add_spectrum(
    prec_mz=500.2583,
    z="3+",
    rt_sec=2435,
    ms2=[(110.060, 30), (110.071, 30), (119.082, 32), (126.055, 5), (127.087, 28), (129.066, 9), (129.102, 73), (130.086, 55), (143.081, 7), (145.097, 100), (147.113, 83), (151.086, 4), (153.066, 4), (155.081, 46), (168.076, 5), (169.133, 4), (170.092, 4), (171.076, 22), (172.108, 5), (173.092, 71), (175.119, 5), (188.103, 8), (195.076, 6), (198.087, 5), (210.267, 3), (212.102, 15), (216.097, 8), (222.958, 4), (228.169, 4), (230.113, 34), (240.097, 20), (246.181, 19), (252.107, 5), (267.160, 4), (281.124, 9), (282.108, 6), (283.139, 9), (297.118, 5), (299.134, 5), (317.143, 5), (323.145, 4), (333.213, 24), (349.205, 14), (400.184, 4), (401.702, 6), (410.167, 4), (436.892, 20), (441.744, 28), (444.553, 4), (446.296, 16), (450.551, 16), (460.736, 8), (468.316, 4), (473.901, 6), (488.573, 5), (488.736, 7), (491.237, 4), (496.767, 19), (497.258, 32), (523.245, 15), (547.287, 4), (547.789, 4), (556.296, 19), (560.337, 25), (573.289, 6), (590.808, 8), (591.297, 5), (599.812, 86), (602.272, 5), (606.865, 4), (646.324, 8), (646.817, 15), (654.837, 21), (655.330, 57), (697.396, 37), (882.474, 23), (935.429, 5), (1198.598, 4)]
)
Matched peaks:
m/z 110.07: immonium H
m/z 129.10: y1-H2O
m/z 130.09: y1-NH3
m/z 145.10: a2
m/z 147.11: y1
m/z 155.08: b2-H2O
m/z 173.09: b2
m/z 188.10: internal-QS-CO
m/z 198.09: internal-QS-H2O
m/z 212.10: internal-TQ-H2O
m/z 216.10: internal-QS
m/z 228.17: y2-H2O
m/z 230.11: internal-TQ
m/z 246.18: y2
m/z 252.11: internal-HN
m/z 283.14: b3-H2O
m/z 299.13: internal-TQS-H2O
m/z 317.14: internal-TQS
m/z 323.15: internal-GQH
m/z 333.21: y3
m/z 349.21: y6++
m/z 441.74: y8++
m/z 446.30: y4
m/z 496.77: y9-H2O++
m/z 497.26: y9-NH3++
m/z 547.29: y10-H2O++
m/z 547.79: y10-H2O++ 13C
m/z 556.30: y10++
m/z 560.34: y5
m/z 590.81: y11-H2O++
m/z 591.30: y11-NH3++
m/z 599.81: y11++
m/z 654.84: y12-H2O++
m/z 655.33: y12-NH3++
m/z 697.40: y6
m/z 882.47: y8
Candidate: ATQSTQGQHNLSVK (very strong, 99%)
PTMs: none
Calculated mass: 1497.7536 Da
Mass error: -0.3 ppm
Share of listed intensity explained: 73%
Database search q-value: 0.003
From protein: Prostaglandin E synthase 2 (TRIADDRAFT_63654, B3RP64)
Protein positions: 99-112
Observed mass: 1497.753 Da
Stretches of unproven order: A1-T2, T5-Q6, G7-Q8

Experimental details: Organism of origin: Trichoplax sp. H2. The sample: material: whole animals. Protease used: trypsin. Spectra were acquired by HCD fragmentation; the instrument was Q Exactive.